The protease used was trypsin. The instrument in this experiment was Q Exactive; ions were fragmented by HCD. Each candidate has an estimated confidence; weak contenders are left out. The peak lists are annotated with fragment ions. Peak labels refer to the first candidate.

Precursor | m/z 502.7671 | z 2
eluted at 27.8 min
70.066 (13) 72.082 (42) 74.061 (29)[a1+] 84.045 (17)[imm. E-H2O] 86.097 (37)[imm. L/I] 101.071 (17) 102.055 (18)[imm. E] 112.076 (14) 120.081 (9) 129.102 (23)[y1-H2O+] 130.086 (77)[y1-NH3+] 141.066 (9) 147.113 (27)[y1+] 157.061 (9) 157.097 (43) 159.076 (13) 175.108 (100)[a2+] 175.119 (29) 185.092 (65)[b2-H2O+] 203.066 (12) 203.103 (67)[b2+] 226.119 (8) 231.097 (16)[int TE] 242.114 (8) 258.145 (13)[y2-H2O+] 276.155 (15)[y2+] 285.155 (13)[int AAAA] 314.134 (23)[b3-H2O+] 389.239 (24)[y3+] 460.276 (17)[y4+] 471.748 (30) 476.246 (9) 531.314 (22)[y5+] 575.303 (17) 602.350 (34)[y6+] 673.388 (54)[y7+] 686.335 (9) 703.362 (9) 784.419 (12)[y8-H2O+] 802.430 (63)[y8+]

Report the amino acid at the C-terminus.
Lysine (K).

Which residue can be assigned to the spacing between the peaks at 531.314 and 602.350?
A difference of 71.036 is observed; it matches alanine (A), residue mass 71.037.

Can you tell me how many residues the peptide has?
10 residues long.

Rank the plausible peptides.
TTEAAAALEK
Probability correct: 99%